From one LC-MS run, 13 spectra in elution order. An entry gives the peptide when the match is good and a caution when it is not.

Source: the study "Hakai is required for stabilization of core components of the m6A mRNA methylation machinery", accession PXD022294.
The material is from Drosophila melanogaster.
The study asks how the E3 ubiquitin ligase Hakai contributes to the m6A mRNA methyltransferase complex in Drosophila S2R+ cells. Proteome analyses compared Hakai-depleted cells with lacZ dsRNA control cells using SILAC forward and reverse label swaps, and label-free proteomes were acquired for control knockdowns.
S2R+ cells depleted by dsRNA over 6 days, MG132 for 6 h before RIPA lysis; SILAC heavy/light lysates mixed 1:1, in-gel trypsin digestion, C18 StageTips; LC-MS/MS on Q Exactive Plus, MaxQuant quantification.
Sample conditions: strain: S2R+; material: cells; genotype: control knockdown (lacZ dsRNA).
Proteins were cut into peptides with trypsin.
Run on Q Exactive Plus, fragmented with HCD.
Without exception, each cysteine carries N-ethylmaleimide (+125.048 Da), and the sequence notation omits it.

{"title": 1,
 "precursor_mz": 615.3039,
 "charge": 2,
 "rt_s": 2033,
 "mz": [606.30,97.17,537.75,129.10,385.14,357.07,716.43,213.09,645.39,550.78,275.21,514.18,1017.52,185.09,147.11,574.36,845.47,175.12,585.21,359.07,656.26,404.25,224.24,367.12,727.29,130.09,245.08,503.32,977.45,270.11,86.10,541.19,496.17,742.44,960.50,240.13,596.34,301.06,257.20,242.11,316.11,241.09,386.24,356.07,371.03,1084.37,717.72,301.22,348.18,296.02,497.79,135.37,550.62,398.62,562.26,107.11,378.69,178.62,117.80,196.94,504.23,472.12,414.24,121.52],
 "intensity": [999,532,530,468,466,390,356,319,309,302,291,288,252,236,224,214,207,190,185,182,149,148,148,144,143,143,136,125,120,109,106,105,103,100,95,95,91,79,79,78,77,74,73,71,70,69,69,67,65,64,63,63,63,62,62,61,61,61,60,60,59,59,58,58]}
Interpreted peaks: 606.30 (p-H2O^2); 129.10 (y1-H2O); 385.14 (b4); 716.43 (y7); 213.09 (b2); 645.39 (y6); 275.21 (y2); 514.18 (b5); 1017.52 (y10); 185.09 (a2); 147.11 (y1); 574.36 (y5); 845.47 (y8); 585.21 (b6); 656.26 (b7); 404.25 (y3); 367.12 (b4-H2O); 727.29 (b8); 130.09 (y1-NH3); 245.08 (DE internal); 503.32 (y4); 270.11 (b3); 496.17 (b5-H2O); 960.50 (y9); 257.20 (y2-H2O); 242.11 (a3); 316.11 (DEA internal); 386.24 (y3-H2O); 414.24 (y8-H2O^2)
Proposed peptides:
1. (+26)-EGGDEAAAVEKK [0.85]
Precursor error: -0.2 ppm; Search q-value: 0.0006; Protein's organism: Drosophila melanogaster; Order taken from the database: E1-G2

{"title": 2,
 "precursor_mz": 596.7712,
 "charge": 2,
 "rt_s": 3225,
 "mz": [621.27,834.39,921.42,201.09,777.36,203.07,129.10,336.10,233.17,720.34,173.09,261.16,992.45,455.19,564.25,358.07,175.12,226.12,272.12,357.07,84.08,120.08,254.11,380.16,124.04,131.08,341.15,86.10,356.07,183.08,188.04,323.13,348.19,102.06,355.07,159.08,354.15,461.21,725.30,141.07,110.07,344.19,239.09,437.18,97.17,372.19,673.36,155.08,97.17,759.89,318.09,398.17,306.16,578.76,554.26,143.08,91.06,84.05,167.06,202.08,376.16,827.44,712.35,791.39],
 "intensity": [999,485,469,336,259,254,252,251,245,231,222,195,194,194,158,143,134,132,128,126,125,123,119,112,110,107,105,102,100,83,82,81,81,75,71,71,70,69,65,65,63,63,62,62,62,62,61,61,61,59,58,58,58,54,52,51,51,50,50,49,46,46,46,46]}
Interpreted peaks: 621.27 (y5); 834.39 (y8); 921.42 (y9); 201.09 (b2); 777.36 (y7); 720.34 (y6); 173.09 (a2); 992.45 (y10); 455.19 (b6-H2O); 564.25 (y4); 175.12 (y1); 272.12 (b3); 254.11 (b3-H2O); 131.08 (AS-CO internal); 341.15 (b4-H2O); 183.08 (b2-H2O); 102.06 (a1); 159.08 (AS internal); 461.21 (y9^2); 141.07 (AS-H2O internal); 398.17 (b5-H2O); 554.26 (b7-H2O); 143.08 (AA internal); 84.05 (imm E-H2O); 202.08 (SGG internal); 376.16 (y2-NH3)
Proposed peptides:
1. EAASGGVGGNW(diox)R [0.85]
Precursor error: +0.8 ppm; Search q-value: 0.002; Protein's organism: Drosophila melanogaster; Order taken from the database: E1-A2, G9-W11

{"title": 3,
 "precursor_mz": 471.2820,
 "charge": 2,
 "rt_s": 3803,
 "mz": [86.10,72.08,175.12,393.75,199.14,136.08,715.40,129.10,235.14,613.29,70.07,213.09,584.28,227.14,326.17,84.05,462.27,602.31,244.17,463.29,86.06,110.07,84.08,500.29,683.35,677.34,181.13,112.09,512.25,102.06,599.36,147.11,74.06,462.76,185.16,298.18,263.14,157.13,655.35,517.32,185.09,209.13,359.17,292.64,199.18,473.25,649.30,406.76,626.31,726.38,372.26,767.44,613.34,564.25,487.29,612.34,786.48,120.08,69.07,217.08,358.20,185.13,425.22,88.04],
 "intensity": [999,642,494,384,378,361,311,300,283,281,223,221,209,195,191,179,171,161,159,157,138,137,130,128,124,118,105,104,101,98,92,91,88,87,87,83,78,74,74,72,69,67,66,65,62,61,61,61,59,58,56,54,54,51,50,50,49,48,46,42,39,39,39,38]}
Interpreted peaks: 86.10 (imm L/I); 72.08 (imm V); 175.12 (y1); 393.75 (y7^2); 213.09 (b2); 326.17 (b3); 84.05 (imm E-H2O); 462.27 (p-H2O^2); 500.29 (y4-NH3); 112.09 (imm R-NH3); 102.06 (imm E); 599.36 (y5-NH3); 462.76 (p-NH3^2); 298.18 (a3); 517.32 (y4); 185.09 (a2); 767.44 (b7)
Proposed peptides:
1. (+26)-EGLVSVRR [0.85]
Precursor error: +4.3 ppm; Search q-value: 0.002; Protein's organism: Drosophila melanogaster; Order taken from the database: S5-R7

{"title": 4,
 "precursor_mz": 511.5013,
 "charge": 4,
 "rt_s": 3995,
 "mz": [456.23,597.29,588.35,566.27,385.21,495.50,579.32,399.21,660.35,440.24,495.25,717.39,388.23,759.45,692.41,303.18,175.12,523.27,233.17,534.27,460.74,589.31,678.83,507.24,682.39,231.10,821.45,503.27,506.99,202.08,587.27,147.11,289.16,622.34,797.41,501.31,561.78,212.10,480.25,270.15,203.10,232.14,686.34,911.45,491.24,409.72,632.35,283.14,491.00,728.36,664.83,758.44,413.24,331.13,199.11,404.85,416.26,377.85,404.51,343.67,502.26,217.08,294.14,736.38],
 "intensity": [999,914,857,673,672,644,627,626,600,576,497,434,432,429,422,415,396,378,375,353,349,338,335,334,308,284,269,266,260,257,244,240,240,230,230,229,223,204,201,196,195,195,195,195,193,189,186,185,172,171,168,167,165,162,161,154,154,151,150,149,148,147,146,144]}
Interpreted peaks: 456.23 (b8^2); 597.29 (b11^2); 566.27 (y10^2); 495.50 (p-CH4SO^4 13C); 399.21 (b7^2); 660.35 (b6); 440.24 (y4); 495.25 (p-CH4SO^4); 303.18 (y3); 175.12 (y1); 523.27 (y5-CH4SO); 534.27 (y10-CH4SO^2); 589.31 (b5); 678.83 (b12^2); 507.24 (p-NH3^4 13C); 506.99 (p-NH3^4); 587.27 (y5); 622.34 (y6-CH4SO); 797.41 (b7); 561.78 (b10^2); 232.14 (y2); 686.34 (y6); 911.45 (b8); 632.35 (a6); 283.14 (PNA internal); 728.36 (b13^2); 377.85 (y10^3); 343.67 (y6^2); 294.14 (y5^2)
Proposed peptides:
1. FRGVEAHNPNAYVM(ox)HAGR isolated at M+1 [0.99]
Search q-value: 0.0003; Protein's organism: Drosophila melanogaster; Order taken from the database: F1-E5, P9-N10

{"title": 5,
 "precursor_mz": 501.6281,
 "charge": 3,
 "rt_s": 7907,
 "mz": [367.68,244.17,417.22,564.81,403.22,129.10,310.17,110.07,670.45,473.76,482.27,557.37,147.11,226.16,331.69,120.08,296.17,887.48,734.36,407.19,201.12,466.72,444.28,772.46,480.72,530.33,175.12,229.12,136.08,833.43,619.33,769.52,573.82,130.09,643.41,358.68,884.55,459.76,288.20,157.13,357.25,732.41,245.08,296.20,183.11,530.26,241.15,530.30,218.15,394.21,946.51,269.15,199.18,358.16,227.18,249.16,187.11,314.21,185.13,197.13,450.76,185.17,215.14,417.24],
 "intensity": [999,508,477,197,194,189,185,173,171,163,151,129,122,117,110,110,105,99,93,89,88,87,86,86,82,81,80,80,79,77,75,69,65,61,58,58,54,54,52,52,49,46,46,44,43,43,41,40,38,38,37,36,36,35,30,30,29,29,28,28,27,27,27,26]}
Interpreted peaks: 367.68 (b6^2); 244.17 (y2); 417.22 (b7^2); 564.81 (b10-H2O^2); 129.10 (y1-H2O); 310.17 (b5^2); 110.07 (imm H); 670.45 (y6); 473.76 (b8^2); 482.27 (b4); 557.37 (y5); 147.11 (y1); 226.16 (y2-H2O); 734.36 (b6); 201.12 (IS internal); 444.28 (y4); 175.12 (b3-H2O^2); 833.43 (b7); 619.33 (b5); 769.52 (y7); 573.82 (b10^2); 130.09 (y1-NH3); 358.68 (b6-H2O^2); 884.55 (y8); 357.25 (y3); 296.20 (IIS-H2O internal); 183.11 (IS-H2O internal); 530.30 (b9^2); 946.51 (b8); 199.18 (II-CO internal); 227.18 (II internal); 314.21 (IIS internal)
Proposed peptides:
1. (+26)-LRADHDVIISLPK [0.75]

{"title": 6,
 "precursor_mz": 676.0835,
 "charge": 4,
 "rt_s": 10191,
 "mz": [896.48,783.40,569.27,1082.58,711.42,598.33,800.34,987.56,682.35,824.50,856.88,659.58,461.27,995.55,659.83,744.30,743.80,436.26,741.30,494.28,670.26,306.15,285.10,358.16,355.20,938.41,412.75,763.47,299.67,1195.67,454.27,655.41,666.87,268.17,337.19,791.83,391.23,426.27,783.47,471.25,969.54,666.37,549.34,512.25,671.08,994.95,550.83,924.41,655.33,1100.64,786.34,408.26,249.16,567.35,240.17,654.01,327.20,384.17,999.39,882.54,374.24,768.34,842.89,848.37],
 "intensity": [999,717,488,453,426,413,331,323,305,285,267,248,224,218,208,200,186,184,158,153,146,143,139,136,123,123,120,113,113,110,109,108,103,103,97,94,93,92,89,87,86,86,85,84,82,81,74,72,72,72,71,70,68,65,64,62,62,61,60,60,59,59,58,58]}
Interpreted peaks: 711.42 (y7); 598.33 (y6); 800.34 (b15^2); 987.56 (y9); 824.50 (y8); 856.88 (b16^2); 659.58 (p-CH4SO^4); 461.27 (y5); 659.83 (p-CH4SO^4 13C); 744.30 (b14^2 13C); 743.80 (b14^2); 741.30 (b7); 494.28 (y9^2); 670.26 (b6); 285.10 (b2); 358.16 (DEI internal); 938.41 (b17^2); 412.75 (y8^2); 299.67 (y6^2); 791.83 (b15-NH3^2); 471.25 (DEIL internal); 671.08 (p-H2O^4); 994.95 (b18^2); 550.83 (y10^2); 1100.64 (y10); 384.17 (b3); 999.39 (b10); 374.24 (y4); 848.37 (b16-NH3^2)
Proposed peptides:
1. HM(ox)VGNDASGNKDDEILYILHSVGAK isolated at M+2 [0.95]
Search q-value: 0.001; Order taken from the database: H1-M2, G4-D6, S8-N10, K11-E14, V22-K25

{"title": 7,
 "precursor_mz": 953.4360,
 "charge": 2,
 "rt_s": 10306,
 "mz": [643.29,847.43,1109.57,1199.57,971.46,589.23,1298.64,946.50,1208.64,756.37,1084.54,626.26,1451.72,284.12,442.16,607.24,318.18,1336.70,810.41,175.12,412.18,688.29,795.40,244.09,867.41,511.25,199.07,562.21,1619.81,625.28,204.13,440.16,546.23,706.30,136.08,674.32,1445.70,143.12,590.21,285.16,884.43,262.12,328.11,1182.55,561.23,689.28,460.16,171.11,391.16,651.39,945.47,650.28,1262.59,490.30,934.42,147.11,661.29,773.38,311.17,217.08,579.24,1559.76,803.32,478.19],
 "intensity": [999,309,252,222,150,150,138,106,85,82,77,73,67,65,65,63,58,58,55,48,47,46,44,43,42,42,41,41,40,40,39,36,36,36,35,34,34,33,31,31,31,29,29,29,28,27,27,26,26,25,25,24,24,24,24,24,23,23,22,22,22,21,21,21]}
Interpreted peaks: 643.29 (y5); 1199.57 (y10); 971.46 (y8); 589.23 (b5-H2O); 1298.64 (y11); 756.37 (y6); 1084.54 (y9); 626.26 (y5-NH3); 442.16 (b4-H2O); 607.24 (b5); 318.18 (y3); 688.29 (b6-H2O); 244.09 (EN internal); 867.41 (y7-NH3); 199.07 (b2-H2O); 204.13 (y2); 440.16 (PCN internal); 546.23 (y4); 706.30 (b6); 1445.70 (y12); 590.21 (b5-NH3); 884.43 (y7); 262.12 (NF internal); 328.11 (b3-H2O); 1182.55 (y10-NH3); 689.28 (b6-NH3); 460.16 (b4); 391.16 (ENF internal); 1262.59 (b11); 934.42 (b8); 147.11 (y1); 217.08 (b2); 579.24 (a5); 1559.76 (y13); 803.32 (b7-H2O); 478.19 (SENF internal)
Proposed peptides:
1. ESENFVDLSQIPCNGK isolated at M+1 [0.99]
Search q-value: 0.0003; Protein's organism: Drosophila melanogaster; Order taken from the database: E1-S2

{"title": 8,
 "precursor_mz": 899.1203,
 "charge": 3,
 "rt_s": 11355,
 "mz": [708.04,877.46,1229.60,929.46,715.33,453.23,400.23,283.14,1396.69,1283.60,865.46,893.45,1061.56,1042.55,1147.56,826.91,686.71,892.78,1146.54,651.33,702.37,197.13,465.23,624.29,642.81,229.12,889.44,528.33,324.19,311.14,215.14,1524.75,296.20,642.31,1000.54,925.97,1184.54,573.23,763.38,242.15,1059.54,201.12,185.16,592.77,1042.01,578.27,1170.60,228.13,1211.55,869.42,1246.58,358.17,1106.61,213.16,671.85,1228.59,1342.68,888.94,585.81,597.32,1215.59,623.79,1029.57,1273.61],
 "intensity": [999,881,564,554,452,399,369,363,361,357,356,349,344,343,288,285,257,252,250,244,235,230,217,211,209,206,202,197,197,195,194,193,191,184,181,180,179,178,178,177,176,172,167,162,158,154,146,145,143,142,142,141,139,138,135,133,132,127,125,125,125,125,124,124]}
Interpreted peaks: 877.46 (p-CH4SO^3); 929.46 (y8); 715.33 (y6); 283.14 (a2); 1396.69 (b11); 1283.60 (b10); 865.46 (y8-CH4SO); 1061.56 (y18^2); 1042.55 (y9); 826.91 (b13^2); 892.78 (p-H2O^3); 651.33 (y6-CH4SO); 465.23 (y8^2); 642.81 (b10^2 13C); 311.14 (b2); 1524.75 (b12); 642.31 (b10^2); 925.97 (y16-H2O^2); 1184.54 (b9); 573.23 (b4); 592.77 (b9^2); 578.27 (y5); 1170.60 (y10); 358.17 (y6^2); 1106.61 (y10-CH4SO); 585.81 (y10^2); 1029.57 (y18-CH4SO^2)
Proposed peptides:
1. FYFDPRQTEVLQQLTIHM(ox)ANAR isolated at M+1 [0.90]
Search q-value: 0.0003; Protein's organism: Drosophila melanogaster; Order taken from the database: F1-Y2, F3-D4, P5-E9, T15-I16, M18-R22

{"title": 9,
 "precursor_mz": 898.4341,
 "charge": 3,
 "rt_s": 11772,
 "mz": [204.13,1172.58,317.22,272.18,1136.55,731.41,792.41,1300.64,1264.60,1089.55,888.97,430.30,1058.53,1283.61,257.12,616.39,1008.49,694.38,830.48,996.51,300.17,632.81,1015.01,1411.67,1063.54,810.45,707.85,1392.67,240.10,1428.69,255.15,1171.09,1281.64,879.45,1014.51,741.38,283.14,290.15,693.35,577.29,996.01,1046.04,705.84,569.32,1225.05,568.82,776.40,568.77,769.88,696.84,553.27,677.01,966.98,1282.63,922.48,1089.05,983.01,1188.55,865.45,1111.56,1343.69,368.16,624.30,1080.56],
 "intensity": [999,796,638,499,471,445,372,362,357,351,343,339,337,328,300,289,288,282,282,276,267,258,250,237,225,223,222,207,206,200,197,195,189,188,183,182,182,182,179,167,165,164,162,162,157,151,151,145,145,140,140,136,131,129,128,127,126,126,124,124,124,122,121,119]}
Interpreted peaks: 204.13 (y2); 1172.58 (y9); 317.22 (y3); 272.18 (a2); 1136.55 (b9); 731.41 (y6); 792.41 (b6); 1300.64 (y10); 1264.60 (b10); 430.30 (y4); 1058.53 (y8); 1283.61 (y10-NH3); 257.12 (QQ internal); 616.39 (y5); 1008.49 (b8); 830.48 (y7); 300.17 (b2); 632.81 (b10^2); 1411.67 (y11-NH3); 1392.67 (b11); 1428.69 (y11); 879.45 (b7); 693.35 (b5); 705.84 (y11-H2O^2); 769.88 (y12-H2O^2); 696.84 (b11^2); 1282.63 (y10-H2O); 1188.55 (b18^2); 624.30 (b10-NH3^2)
Proposed peptides:
1. WLQQHVSEQQQQNCVDWLLGK isolated at M+1 [0.99]
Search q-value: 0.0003; Protein's organism: Drosophila melanogaster; Order taken from the database: W1-L2, Q3-H5, G20-K21

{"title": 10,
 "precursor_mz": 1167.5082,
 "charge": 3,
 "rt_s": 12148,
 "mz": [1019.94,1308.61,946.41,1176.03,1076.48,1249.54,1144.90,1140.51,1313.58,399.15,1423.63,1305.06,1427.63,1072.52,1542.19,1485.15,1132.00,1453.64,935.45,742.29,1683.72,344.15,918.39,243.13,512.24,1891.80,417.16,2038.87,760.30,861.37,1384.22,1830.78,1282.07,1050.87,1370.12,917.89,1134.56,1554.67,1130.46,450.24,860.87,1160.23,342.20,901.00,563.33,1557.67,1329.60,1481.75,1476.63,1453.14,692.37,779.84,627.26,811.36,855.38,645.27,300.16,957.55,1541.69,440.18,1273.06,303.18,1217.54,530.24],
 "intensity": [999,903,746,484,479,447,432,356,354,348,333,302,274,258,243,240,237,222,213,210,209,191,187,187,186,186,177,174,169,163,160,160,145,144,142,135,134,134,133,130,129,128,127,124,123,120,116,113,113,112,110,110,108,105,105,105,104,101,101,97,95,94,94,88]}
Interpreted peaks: 1019.94 (y15^2); 946.41 (y14^2); 1176.03 (y18^2); 1076.48 (y16^2); 1249.54 (y19^2); 1140.51 (y17^2); 1313.58 (y20^2); 399.15 (b4-H2O); 1305.06 (y20-NH3^2); 1427.63 (y22^2); 1072.52 (y8); 1542.19 (y24^2 13C); 1485.15 (y23^2); 1132.00 (y17-NH3^2); 1453.64 (y23-CH4SO^2 13C); 935.45 (y7); 742.29 (b7-H2O); 344.15 (LDD internal); 918.39 (y13^2 13C); 243.13 (EL internal); 512.24 (b5-H2O); 1891.80 (y14); 417.16 (b4); 2038.87 (y15); 760.30 (b7); 861.37 (y12^2 13C); 1370.12 (y21^2); 917.89 (y13^2); 1130.46 (b10-H2O); 450.24 (y3); 860.87 (y12^2); 563.33 (y4); 1557.67 (y11); 1329.60 (y10); 1476.63 (y23-NH3^2); 1453.14 (y23-CH4SO^2); 692.37 (y5); 627.26 (b6-H2O); 855.38 (b8-H2O); 645.27 (b6); 300.16 (GEL internal); 1541.69 (y24^2); 303.18 (y2); 1217.54 (y19-CH4SO^2); 530.24 (b5)
Proposed peptides:
1. ETGELDDLQM(ox)AQIFGNYCQEHNEELFQR isolated at M+2 [0.90]
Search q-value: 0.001; Protein's organism: Drosophila melanogaster; Order taken from the database: E1-E4, Q19-E20, N22-E23, Q27-R28

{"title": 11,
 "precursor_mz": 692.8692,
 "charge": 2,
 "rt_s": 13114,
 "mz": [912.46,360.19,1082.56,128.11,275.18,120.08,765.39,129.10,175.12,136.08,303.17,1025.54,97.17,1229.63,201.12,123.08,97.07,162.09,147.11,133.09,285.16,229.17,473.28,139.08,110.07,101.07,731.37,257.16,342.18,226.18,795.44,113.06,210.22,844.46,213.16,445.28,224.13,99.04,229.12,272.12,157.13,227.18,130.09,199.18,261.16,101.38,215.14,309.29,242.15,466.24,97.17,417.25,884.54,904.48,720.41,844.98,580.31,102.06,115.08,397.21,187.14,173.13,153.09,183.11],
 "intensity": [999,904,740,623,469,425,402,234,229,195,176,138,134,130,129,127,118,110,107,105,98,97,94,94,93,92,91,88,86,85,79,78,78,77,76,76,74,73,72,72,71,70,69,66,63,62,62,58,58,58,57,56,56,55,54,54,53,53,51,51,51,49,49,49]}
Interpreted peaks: 912.46 (y7); 360.19 (b3); 1082.56 (y9); 128.11 (a1); 275.18 (a2); 120.08 (imm F); 765.39 (y6); 175.12 (y1); 136.08 (imm Y); 303.17 (b2); 1025.54 (y8); 1229.63 (y10); 285.16 (b2-H2O); 473.28 (b4); 101.07 (imm Q); 342.18 (b3-H2O); 445.28 (a4); 261.16 (IF internal); 417.25 (y3); 580.31 (y4); 102.06 (imm E)
Proposed peptides:
1. (ac)-IFGIFGQYLER [0.80]

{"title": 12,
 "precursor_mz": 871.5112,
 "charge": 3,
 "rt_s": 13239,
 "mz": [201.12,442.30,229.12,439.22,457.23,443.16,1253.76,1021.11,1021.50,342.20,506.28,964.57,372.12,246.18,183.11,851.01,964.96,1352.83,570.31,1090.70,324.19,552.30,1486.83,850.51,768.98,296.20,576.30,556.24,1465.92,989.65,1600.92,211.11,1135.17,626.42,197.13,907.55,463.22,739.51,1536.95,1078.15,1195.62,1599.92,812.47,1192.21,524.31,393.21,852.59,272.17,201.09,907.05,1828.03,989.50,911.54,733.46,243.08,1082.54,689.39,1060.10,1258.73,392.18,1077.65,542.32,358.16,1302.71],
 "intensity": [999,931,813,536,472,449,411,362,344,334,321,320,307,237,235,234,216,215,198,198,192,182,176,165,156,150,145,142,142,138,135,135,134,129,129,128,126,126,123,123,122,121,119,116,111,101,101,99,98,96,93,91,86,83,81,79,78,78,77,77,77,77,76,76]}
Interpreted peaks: 201.12 (a2); 442.30 (y4); 229.12 (b2); 439.22 (b4-H2O); 457.23 (b4); 1253.76 (y11); 1021.11 (y18^2); 342.20 (b3); 964.57 (y17^2); 246.18 (y2); 851.01 (y15^2 13C); 1352.83 (y12); 570.31 (b5); 1090.70 (y10); 324.19 (b3-H2O); 552.30 (b5-H2O); 850.51 (y15^2); 768.98 (y14^2); 296.20 (PVV internal); 1465.92 (y13); 989.65 (y9); 211.11 (b2-H2O); 1135.17 (y20^2); 626.42 (y6); 197.13 (PV internal); 907.55 (y16^2 13C); 463.22 (DLYA internal); 739.51 (y7); 1536.95 (y14); 1078.15 (y19^2 13C); 852.59 (y8); 907.05 (y16^2); 733.46 (y13^2); 392.18 (DLY internal); 1077.65 (y19^2); 542.32 (a5)
Proposed peptides:
1. EVLDILDLYALVYTHLLAIPVVK isolated at M+2 [0.99]
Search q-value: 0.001; Order taken from the database: E1-V2, A18-I19, P20-V21, V22-K23

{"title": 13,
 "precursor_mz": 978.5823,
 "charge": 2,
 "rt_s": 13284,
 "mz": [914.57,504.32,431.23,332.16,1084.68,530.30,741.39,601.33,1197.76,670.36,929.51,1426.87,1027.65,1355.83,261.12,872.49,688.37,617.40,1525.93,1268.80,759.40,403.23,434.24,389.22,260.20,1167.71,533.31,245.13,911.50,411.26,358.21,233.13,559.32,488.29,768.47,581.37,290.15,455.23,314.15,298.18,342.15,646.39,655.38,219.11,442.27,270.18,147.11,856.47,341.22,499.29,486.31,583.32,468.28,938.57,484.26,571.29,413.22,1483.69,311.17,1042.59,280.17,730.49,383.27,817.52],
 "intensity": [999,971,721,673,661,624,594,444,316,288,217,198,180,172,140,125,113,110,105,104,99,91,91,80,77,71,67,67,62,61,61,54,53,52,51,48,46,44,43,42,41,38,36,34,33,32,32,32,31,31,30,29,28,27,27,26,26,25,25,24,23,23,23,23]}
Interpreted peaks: 914.57 (y8); 504.32 (y4); 431.23 (b4); 332.16 (b3); 1084.68 (y10); 530.30 (b5); 741.39 (b8-H2O); 601.33 (b6); 1197.76 (y11); 670.36 (b7-H2O); 929.51 (b10); 1426.87 (y14); 1027.65 (y9); 1355.83 (y13); 261.12 (b2); 872.49 (b9); 688.37 (b7); 617.40 (y5); 1525.93 (y15); 1268.80 (y12); 759.40 (b8); 403.23 (a4); 260.20 (y2); 245.13 (PF internal); 911.50 (b10-H2O); 411.26 (IPSL internal); 358.21 (LPF internal); 233.13 (a2); 314.15 (b3-H2O); 298.18 (IPS internal); 655.38 (PSLLPF internal); 219.11 (FA internal); 270.18 (AVV internal); 147.11 (y1); 341.22 (AVVA internal); 486.31 (y4-H2O); 583.32 (b6-H2O); 413.22 (b4-H2O); 1042.59 (b11); 280.17 (IPS-H2O internal); 730.49 (y6); 817.52 (y7)
Proposed peptides:
1. (ac)-AFAVVASALGIPSLLPFLK [0.90]
Precursor error: +0.2 ppm; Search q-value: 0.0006; Order taken from the database: A1-F2, P16-F17